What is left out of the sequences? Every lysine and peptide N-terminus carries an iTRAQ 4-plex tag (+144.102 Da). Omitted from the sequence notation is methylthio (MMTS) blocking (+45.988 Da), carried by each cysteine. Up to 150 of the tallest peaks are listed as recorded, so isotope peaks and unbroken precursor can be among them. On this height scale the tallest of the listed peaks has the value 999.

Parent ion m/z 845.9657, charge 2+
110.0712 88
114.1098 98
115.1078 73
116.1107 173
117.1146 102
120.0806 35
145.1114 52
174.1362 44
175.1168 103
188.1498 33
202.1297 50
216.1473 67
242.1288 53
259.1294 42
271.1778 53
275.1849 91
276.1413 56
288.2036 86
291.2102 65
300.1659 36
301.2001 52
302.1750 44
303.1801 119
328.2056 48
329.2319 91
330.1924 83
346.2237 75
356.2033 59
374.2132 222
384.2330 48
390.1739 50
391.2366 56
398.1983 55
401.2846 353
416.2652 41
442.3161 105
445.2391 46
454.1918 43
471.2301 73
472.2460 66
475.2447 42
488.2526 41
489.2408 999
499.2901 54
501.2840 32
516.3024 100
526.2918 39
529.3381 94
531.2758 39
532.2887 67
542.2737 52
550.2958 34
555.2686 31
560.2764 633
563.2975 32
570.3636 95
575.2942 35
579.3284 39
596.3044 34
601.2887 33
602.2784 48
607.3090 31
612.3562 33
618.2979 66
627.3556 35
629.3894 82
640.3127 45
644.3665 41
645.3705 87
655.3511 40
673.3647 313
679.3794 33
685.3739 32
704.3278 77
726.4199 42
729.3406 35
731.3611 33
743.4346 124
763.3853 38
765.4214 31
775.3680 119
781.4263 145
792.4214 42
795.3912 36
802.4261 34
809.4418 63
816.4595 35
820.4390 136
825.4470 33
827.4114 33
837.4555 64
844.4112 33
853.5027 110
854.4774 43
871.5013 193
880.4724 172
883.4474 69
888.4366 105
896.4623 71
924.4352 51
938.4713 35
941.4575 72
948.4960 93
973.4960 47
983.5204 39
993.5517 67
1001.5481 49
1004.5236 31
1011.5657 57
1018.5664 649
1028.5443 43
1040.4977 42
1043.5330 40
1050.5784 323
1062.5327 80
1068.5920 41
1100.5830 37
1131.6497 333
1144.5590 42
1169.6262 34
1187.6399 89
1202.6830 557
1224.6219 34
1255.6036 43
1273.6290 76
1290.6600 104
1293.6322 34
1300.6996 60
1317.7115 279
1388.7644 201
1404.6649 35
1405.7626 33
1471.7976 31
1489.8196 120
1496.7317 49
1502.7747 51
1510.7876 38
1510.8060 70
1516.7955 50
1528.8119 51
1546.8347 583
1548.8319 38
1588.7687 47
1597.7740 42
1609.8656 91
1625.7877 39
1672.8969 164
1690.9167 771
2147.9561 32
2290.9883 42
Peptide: GTADAIFQNIDILR [99%]
Mass error: -0.2 ppm
Share of listed intensity explained: 57%
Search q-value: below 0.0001
Taxon: Acidithiobacillus ferrooxidans
Annotation: tag reporter 114.1098, tag reporter 115.1078, tag reporter 116.1107, tag reporter 117.1146, immonium F 120.0806, a1 174.1362, y1 175.1168, b1 202.1297, y2-NH3 271.1778, a2 275.1849, y2 288.2036, b2 303.1801, a3 346.2237, b3-H2O 356.2033, b3 374.2132, internal FQN 390.1739, y3 401.2846, b4-H2O 471.2301, b4 489.2408, y4-NH3 499.2901, b5-H2O 542.2737, b5 560.2764, y5 629.3894, a6 645.3705, b6-H2O 655.3511, b6 673.3647, y6-NH3 726.4199, y6 743.4346, b7-H2O 802.4261, b7 820.4390, precursor-NH3++ 837.4555, y7-H2O 853.5027, y7-NH3 854.4774, y7 871.5013, b8 948.4960, y8-NH3 1001.5481, y8 1018.5664, b9 1062.5327, y9 1131.6497, y10 1202.6830, b11-NH3 1273.6290, b11 1290.6600, y11-NH3 1300.6996, y11 1317.7115, y12 1388.7644, y13-H2O 1471.7976, y13 1489.8196, b13 1516.7955, precursor 1690.9167

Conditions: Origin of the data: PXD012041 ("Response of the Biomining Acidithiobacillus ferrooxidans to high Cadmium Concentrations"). The sample is from Acidithiobacillus ferrooxidans ATCC 53993. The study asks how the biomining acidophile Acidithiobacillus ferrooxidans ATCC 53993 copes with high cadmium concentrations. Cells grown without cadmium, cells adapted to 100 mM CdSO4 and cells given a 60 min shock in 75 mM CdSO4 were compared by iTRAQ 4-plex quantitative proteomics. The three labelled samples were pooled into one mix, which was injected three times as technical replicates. Experimental condition: strain: ATCC 53993; material: cells; itraq mix: control (114), adapted to 100 mM CdSO4 (115), 60 min shock in 75 mM CdSO4 (116). Proteins were cut into peptides with trypsin. Mass spectrometer used: TripleTOF 5600.